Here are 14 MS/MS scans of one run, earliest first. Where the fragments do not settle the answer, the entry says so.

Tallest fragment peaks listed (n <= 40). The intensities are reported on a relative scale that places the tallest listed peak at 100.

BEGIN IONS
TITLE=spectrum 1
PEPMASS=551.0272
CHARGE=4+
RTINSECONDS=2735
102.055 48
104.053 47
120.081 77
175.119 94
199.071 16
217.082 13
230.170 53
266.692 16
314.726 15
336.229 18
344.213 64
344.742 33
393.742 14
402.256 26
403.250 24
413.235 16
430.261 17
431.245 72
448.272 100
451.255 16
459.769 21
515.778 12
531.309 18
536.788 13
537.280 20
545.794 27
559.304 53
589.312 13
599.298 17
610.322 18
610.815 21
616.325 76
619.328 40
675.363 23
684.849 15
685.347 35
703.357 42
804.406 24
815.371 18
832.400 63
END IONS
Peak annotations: 175.12 -> y1; 344.74 -> y3++; 402.26 -> y4++; 459.77 -> y5++; 545.79 -> y7++; 619.33 -> y8++; 684.85 -> y9++; 344.21 -> b1; 431.25 -> b2; 559.30 -> b3; 616.33 -> b4; 703.36 -> b5; 832.40 -> b6; 336.23 -> y3-NH3++; 393.74 -> y4-NH3++; 451.26 -> y5-NH3++; 536.79 -> y7-H2O++; 537.28 -> y7-NH3++; 610.32 -> y8-H2O++; 610.82 -> y8-NH3++; 413.24 -> b2-H2O; 599.30 -> b4-NH3; 685.35 -> b5-H2O; 815.37 -> b6-NH3; 403.25 -> a2; 531.31 -> a3; 675.36 -> a5; 804.41 -> a6; 199.07 -> internal SE-H2O; 217.08 -> internal SE; 102.06 -> imm E; 104.05 -> imm M; 120.08 -> imm F; 230.17 -> tag ion
Candidates, best first:
1. [+229.1629]-NSQGSEMFGDDDK[+229.1629]RR isolated at M+1 [very strong, 99%]
Mods: a TMT 6/10/11-plex tag on the N-terminus and a TMT 6/10/11-plex tag on K13; Formula: C84[13C]8H148N26[15N]2O32S; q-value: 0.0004

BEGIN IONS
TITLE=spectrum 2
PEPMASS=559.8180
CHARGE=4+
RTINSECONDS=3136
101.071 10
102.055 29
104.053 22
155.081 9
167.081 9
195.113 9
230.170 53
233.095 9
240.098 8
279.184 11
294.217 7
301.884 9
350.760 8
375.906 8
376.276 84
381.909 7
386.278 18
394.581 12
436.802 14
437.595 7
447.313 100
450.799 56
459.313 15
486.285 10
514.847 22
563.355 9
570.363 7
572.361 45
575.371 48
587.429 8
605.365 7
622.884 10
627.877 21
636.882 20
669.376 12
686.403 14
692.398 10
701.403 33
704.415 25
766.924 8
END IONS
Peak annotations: 376.28 -> y1; 447.31 -> y2; 575.37 -> y3; 704.42 -> y4; 514.85 -> b5++; 572.36 -> b6++; 381.91 -> b6+++; 636.88 -> b7++; 701.40 -> b8++; 766.92 -> b9++; 686.40 -> y4-H2O; 563.36 -> b6-H2O++; 627.88 -> b7-H2O++; 692.40 -> b8-H2O++; 101.07 -> imm Q; 102.06 -> imm E; 104.05 -> imm M; 230.17 -> tag ion
Candidates, best first:
1. [+229.1629]-KLAEK[+229.1629]DEEMEQAK[+229.1629] [moderate, 70%]
2. K[+229.1629]LAEK[+229.1629]DEEMEQAK[+229.1629] [very weak, 25%]

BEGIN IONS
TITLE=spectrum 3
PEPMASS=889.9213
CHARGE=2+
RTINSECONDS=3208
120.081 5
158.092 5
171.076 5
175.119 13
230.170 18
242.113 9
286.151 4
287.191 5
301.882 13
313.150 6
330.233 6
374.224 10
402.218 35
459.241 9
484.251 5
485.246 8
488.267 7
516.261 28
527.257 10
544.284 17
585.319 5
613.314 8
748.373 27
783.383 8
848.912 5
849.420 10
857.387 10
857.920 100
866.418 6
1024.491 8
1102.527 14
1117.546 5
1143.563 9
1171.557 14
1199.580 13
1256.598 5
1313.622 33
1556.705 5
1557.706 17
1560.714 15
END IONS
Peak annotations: 175.12 -> y1; 544.28 -> y6; 748.37 -> y8; 849.42 -> y9; 287.19 -> b1; 402.22 -> b2; 459.24 -> b3; 516.26 -> b4; 613.31 -> b5; 783.38 -> b7; 158.09 -> y1-NH3; 286.15 -> y3-NH3; 527.26 -> y6-NH3; 1102.53 -> y12-CH4SO; 1199.58 -> y13-CH4SO; 1256.60 -> y14-CH4SO; 1313.62 -> y15-CH4SO; 866.42 -> b8-CH4SO; 1024.49 -> b10-CH4SO; 1171.56 -> b11-CH4SO; 374.22 -> a2; 488.27 -> a4; 585.32 -> a5; 857.92 -> p-CH4SO++; 242.11 -> internal P[+15.9949]GA; 313.15 -> internal P[+15.9949]GAA; 120.08 -> imm F; 230.17 -> tag ion
Candidates, best first:
1. [+229.1629]-GDGGPP[+15.9949]GM[+15.9949]TGFP[+15.9949]GAAGR [moderate, 70%]

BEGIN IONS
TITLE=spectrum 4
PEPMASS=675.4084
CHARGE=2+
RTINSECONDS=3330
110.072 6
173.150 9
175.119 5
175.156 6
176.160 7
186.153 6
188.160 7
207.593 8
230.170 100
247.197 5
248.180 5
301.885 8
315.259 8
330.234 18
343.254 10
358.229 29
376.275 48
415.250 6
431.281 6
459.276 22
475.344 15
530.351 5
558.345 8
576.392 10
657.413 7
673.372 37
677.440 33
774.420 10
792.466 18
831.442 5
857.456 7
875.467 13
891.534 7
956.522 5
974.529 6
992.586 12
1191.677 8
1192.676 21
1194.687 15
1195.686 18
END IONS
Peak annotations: 376.28 -> y1; 475.34 -> y2; 576.39 -> y3; 677.44 -> y4; 792.47 -> y5; 891.53 -> y6; 992.59 -> y7; 358.23 -> b1; 459.28 -> b2; 558.35 -> b3; 673.37 -> b4; 774.42 -> b5; 875.47 -> b6; 974.53 -> b7; 857.46 -> b6-H2O; 956.52 -> b7-H2O; 330.23 -> a1; 431.28 -> a2; 530.35 -> a3; 230.17 -> tag ion
Candidates, best first:
1. [+229.1629]-QTVDTTVK[+229.1629] [very strong, 99%]
Mods: a TMT 6/10/11-plex tag on the N-terminus and a TMT 6/10/11-plex tag on K8; Formula: C53[13C]8H106N12[15N]2O19; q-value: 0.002

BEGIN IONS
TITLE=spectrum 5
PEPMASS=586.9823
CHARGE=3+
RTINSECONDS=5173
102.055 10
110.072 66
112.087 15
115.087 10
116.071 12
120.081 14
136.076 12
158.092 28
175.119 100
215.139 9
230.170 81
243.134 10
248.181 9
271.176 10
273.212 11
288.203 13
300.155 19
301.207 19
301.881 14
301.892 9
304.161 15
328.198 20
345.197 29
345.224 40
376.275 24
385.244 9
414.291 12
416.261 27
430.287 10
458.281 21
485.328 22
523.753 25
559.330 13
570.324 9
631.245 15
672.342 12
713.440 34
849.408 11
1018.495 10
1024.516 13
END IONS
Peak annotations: 175.12 -> y1; 288.20 -> y2; 416.26 -> y3; 1024.52 -> y8; 301.21 -> b1; 414.29 -> b2; 485.33 -> b3; 672.34 -> b10++; 158.09 -> y1-NH3; 271.18 -> y2-NH3; 273.21 -> a1; 102.06 -> imm E; 110.07 -> imm H; 112.09 -> imm R-NH3; 230.17 -> tag ion
Candidates, best first:
1. [+229.1629]-ALAIDHLNEDQLR with a sodium ion in place of a proton (+21.982 Da) (unlocalised) [strong, 90%]

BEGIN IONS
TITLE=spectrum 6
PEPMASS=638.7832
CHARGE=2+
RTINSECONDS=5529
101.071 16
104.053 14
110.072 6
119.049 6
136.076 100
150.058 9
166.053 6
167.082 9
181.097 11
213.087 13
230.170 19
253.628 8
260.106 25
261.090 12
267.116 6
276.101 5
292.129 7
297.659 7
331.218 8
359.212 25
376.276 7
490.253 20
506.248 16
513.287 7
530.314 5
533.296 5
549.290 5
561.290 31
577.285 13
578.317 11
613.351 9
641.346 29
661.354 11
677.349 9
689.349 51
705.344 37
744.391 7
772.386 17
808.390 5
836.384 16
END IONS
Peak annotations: 150.06 -> y1; 359.21 -> b1; 506.25 -> b2; 577.29 -> b3; 705.34 -> b4; 836.38 -> b5; 260.11 -> y2-H2O; 261.09 -> y2-NH3; 513.29 -> b3-CH4SO; 641.35 -> b4-CH4SO; 772.39 -> b5-CH4SO; 331.22 -> a1; 549.29 -> a3; 677.35 -> a4; 808.39 -> a5; 292.13 -> internal YQ; 101.07 -> imm Q; 104.05 -> imm M; 136.08 -> imm Y; 230.17 -> tag ion
Candidates, best first:
1. [+229.1629]-EM[+15.9949]AQMYQM [moderate, 75%]
2. [+229.1629]-EMAQM[+15.9949]YQM [very weak, 25%]

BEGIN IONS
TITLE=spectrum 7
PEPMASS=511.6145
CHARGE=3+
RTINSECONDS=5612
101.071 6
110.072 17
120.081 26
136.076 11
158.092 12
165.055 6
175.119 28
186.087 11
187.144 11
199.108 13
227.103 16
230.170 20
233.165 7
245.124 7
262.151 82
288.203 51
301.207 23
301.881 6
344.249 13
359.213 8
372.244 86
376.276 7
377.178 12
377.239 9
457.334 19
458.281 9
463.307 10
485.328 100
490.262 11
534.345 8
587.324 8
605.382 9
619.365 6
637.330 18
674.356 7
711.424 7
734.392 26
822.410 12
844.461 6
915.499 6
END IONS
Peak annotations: 175.12 -> y1; 262.15 -> y2; 377.18 -> y3; 490.26 -> y4; 637.33 -> y5; 822.41 -> y7; 301.21 -> b1; 372.24 -> b2; 485.33 -> b3; 711.42 -> b5; 158.09 -> y1-NH3; 245.12 -> y2-NH3; 344.25 -> a2; 457.33 -> a3; 186.09 -> internal GQ; 199.11 -> internal PE-CO; 227.10 -> internal PE; 101.07 -> imm Q; 120.08 -> imm F; 230.17 -> tag ion
Candidates, best first:
1. [+229.1629]-AAIPEGQFIDSR [very strong, 99%]
Mods: a TMT 6/10/11-plex tag on the N-terminus; Formula: C65[13C]4H110N17[15N]O21; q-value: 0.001

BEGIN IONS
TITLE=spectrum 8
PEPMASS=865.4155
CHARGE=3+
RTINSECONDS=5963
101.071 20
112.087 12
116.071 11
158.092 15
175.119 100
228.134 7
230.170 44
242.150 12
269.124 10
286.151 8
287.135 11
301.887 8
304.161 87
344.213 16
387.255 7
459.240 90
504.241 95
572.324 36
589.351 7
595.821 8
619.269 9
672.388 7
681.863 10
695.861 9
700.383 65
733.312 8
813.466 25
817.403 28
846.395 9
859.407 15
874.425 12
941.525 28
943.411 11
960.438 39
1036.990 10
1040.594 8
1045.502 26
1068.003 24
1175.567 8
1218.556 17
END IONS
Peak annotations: 175.12 -> y1; 304.16 -> y2; 504.24 -> y4; 619.27 -> y5; 344.21 -> b1; 459.24 -> b2; 572.32 -> b3; 700.38 -> b4; 813.47 -> b5; 941.53 -> b6; 1040.59 -> b7; 158.09 -> y1-NH3; 286.15 -> y2-H2O; 287.14 -> y2-NH3; 672.39 -> a4; 228.13 -> internal QV; 242.15 -> internal LQ; 101.07 -> imm Q; 112.09 -> imm R-NH3; 230.17 -> tag ion
Candidates, best first:
1. [+229.1629]-NDLQLQVQSETEN[+0.9840]LMDAEER isolated at M+2 [weak, 60%]
2. [+229.1629]-NDLQLQVQ[+0.9840]SETENLMDAEER isolated at M+2 [very weak, 25%]

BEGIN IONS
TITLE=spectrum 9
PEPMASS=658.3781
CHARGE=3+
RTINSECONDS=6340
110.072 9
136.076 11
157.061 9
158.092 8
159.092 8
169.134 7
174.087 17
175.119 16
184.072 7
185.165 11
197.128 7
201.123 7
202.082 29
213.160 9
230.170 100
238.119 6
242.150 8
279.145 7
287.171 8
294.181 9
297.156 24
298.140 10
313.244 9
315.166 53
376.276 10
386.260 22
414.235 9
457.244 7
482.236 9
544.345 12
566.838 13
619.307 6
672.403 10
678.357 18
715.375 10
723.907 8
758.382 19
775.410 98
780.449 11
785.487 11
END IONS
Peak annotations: 175.12 -> y1; 482.24 -> y4; 678.36 -> y6; 775.41 -> y7; 566.84 -> y8++; 723.91 -> y10++; 780.45 -> y11++; 202.08 -> b2; 315.17 -> b3; 414.24 -> b4; 158.09 -> y1-NH3; 758.38 -> y7-NH3; 184.07 -> b2-H2O; 297.16 -> b3-H2O; 298.14 -> b3-NH3; 174.09 -> a2; 287.17 -> a3; 169.13 -> internal PV-CO; 185.17 -> internal LV-CO; 197.13 -> internal PV; 201.12 -> internal SL; 213.16 -> internal LV; 242.15 -> internal LQ; 294.18 -> internal PPV; 457.24 -> internal PPVY; 544.35 -> internal WK[+229.1629]; 672.40 -> internal QWK[+229.1629]; 785.49 -> internal LQWK[+229.1629]; 136.08 -> imm Y; 159.09 -> imm W; 230.17 -> tag ion
Candidates, best first:
1. NSLVLQWK[+229.1629]PPVYSGR [very strong, 99%]
Mods: a TMT 6/10/11-plex tag on K8; Formula: C89[13C]4H146N23[15N]O23; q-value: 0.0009

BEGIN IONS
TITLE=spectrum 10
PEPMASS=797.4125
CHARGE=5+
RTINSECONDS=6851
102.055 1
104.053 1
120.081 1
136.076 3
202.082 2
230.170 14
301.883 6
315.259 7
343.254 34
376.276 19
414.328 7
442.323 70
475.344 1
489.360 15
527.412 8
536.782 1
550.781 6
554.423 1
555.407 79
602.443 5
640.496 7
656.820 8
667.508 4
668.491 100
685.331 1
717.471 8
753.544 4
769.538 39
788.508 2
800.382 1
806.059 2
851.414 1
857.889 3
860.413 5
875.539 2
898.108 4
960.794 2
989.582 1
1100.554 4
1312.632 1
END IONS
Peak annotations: 376.28 -> y1; 489.36 -> y2; 602.44 -> y3; 717.47 -> y4; 788.51 -> y5; 875.54 -> y6; 989.58 -> y7; 1100.55 -> b7; 550.78 -> b7++; 1312.63 -> b9; 656.82 -> b9++; 685.33 -> b10++; 800.38 -> b12++; 857.89 -> b13++; 806.06 -> b18+++; 860.41 -> b19+++; 898.11 -> b20+++; 960.79 -> b22+++; 102.06 -> imm E; 104.05 -> imm M; 136.08 -> imm Y; 230.17 -> tag ion
Candidates, best first:
1. [+229.1629]-QREEQAEPDGTEDADK[+229.1629]SAYLMGLNSADLLK[+229.1629] isolated at M+1 [very strong, 98%]
Mods: a TMT 6/10/11-plex tag on the N-terminus, a TMT 6/10/11-plex tag on K16 and a TMT 6/10/11-plex tag on K30; Formula: C161[13C]12H280N41[15N]3O60S; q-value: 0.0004

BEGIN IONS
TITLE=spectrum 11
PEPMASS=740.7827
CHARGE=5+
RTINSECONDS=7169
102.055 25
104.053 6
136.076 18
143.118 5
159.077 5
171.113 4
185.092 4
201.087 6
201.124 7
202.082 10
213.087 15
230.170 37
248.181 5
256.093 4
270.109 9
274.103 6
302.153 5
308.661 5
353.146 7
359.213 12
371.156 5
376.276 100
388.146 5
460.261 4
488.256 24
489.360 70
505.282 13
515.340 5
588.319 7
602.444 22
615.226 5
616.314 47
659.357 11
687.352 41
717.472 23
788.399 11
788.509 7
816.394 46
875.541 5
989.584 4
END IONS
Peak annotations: 376.28 -> y1; 489.36 -> y2; 602.44 -> y3; 717.47 -> y4; 788.51 -> y5; 875.54 -> y6; 989.58 -> y7; 359.21 -> b1; 488.26 -> b2; 616.31 -> b3; 687.35 -> b4; 816.39 -> b5; 460.26 -> a2; 588.32 -> a3; 659.36 -> a4; 788.40 -> a5; 143.12 -> internal GL-CO; 159.08 -> internal GT; 171.11 -> internal GL; 185.09 -> internal PD-CO; 201.09 -> internal AE; 202.08 -> internal NS; 213.09 -> internal PD; 256.09 -> internal DGT-H2O; 270.11 -> internal PDG; 274.10 -> internal DGT; 302.15 -> internal LMG; 371.16 -> internal PDGT; 388.15 -> internal NSAD; 615.23 -> internal PDGTED; 102.06 -> imm E; 104.05 -> imm M; 136.08 -> imm Y; 230.17 -> tag ion
Candidates, best first:
1. [+229.1629]-EEQAEPDGTEDADK[+229.1629]SAYLMGLNSADLLK[+229.1629] isolated at M+2 [strong, 90%]
Mods: a TMT 6/10/11-plex tag on the N-terminus, a TMT 6/10/11-plex tag on K14 and a TMT 6/10/11-plex tag on K28; Formula: C150[13C]12H260N35[15N]3O57S; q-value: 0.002

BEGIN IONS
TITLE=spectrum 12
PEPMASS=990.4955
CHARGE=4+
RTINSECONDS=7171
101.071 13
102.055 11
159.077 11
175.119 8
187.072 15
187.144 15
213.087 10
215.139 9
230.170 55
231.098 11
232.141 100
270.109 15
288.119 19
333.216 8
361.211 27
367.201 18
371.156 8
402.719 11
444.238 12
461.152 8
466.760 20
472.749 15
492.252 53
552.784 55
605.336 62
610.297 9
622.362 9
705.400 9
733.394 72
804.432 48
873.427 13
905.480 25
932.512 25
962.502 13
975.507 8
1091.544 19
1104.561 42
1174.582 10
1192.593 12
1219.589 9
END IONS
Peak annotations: 175.12 -> y1; 232.14 -> y2; 932.51 -> y6; 466.76 -> y6++; 1104.56 -> y8; 552.78 -> y8++; 1219.59 -> y9; 610.30 -> y9++; 975.51 -> y13++; 361.21 -> b1; 492.25 -> b2; 605.34 -> b3; 733.39 -> b4; 804.43 -> b5; 905.48 -> b6; 962.50 -> b7; 1091.54 -> b8; 1192.59 -> b9; 1174.58 -> b9-H2O; 333.22 -> a1; 705.40 -> a4; 159.08 -> internal TG; 187.07 -> internal GE; 187.14 -> internal TI-CO; 213.09 -> internal ET-H2O; 215.14 -> internal TI; 231.10 -> internal ET; 270.11 -> internal TGE-H2O; 288.12 -> internal TGE; 461.15 -> internal TEDD; 101.07 -> imm Q; 102.06 -> imm E; 230.17 -> tag ion
Candidates, best first:
1. [+229.1629]-MMLQATGETITEDDIEELMK[+229.1629]DGDK[+229.1629]NNDGR isolated at M+2 [very strong, 99%]
Mods: a TMT 6/10/11-plex tag on the N-terminus, a TMT 6/10/11-plex tag on K20 and a TMT 6/10/11-plex tag on K24; Formula: C155[13C]12H277N40[15N]3O60S3; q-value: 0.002

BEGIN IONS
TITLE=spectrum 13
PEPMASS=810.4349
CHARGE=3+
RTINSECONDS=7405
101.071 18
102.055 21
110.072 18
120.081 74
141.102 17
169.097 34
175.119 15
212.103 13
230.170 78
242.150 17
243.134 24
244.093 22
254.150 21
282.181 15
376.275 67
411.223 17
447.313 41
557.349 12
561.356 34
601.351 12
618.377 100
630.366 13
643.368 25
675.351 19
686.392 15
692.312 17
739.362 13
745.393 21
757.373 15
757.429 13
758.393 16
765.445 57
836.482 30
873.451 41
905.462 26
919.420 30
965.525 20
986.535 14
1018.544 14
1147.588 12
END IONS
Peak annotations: 376.28 -> y1; 447.31 -> y2; 561.36 -> y3; 618.38 -> y4; 765.45 -> y5; 836.48 -> y6; 965.53 -> y7; 757.37 -> b7; 601.35 -> y4-NH3; 254.15 -> b3-H2O; 739.36 -> b7-H2O; 141.10 -> internal PA-CO; 169.10 -> internal PA; 212.10 -> internal NP; 242.15 -> internal QI; 243.13 -> internal LE; 244.09 -> internal DQ; 282.18 -> internal PAL; 411.22 -> internal PALE; 101.07 -> imm Q; 102.06 -> imm E; 120.08 -> imm F; 230.17 -> tag ion
Candidates, best first:
1. GTLEDQIIQANPALEAFGNAK[+229.1629] [strong, 90%]
Mods: a TMT 6/10/11-plex tag on K21; Formula: C104[13C]4H174N27[15N]O35; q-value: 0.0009

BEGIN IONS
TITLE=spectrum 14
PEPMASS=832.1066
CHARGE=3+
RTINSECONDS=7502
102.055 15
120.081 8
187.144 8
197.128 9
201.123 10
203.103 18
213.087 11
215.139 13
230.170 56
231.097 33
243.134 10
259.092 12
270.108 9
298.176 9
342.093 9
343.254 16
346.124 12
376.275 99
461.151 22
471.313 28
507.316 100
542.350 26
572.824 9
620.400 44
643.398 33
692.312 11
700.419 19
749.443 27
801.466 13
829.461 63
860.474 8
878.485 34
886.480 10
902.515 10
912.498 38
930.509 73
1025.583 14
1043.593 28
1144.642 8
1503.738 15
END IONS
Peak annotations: 376.28 -> y1; 507.32 -> y2; 620.40 -> y3; 749.44 -> y4; 878.49 -> y5; 343.25 -> b1; 471.31 -> b2; 542.35 -> b3; 643.40 -> b4; 700.42 -> b5; 829.46 -> b6; 930.51 -> b7; 1043.59 -> b8; 1144.64 -> b9; 1503.74 -> b12; 860.47 -> y5-H2O; 912.50 -> b7-H2O; 1025.58 -> b8-H2O; 801.47 -> a6; 902.52 -> a7; 187.14 -> internal TI-CO; 197.13 -> internal TI-H2O; 203.10 -> internal ET-CO; 213.09 -> internal ET-H2O; 215.14 -> internal TI; 231.10 -> internal ET; 243.13 -> internal IE; 259.09 -> internal EE; 346.12 -> internal TED; 461.15 -> internal TEDD; 102.06 -> imm E; 230.17 -> tag ion
Candidates, best first:
1. [+229.1629]-LQATGETITEDDIEELMK[+229.1629] [very strong, 99%]
Mods: a TMT 6/10/11-plex tag on the N-terminus and a TMT 6/10/11-plex tag on K18; Formula: C101[13C]8H182N22[15N]2O39S; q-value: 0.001

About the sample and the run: The sample comes from Mus musculus. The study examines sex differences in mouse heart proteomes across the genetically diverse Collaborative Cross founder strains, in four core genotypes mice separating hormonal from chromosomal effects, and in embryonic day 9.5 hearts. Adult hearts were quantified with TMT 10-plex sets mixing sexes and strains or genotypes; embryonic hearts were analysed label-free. Sample details: material: heart; mixed conditions: sexes and strains or genotypes in one TMT set; fraction: 3. Enzyme used for proteolysis: trypsin. The measurements used Q Exactive HF as the mass spectrometer and HCD for fragmentation.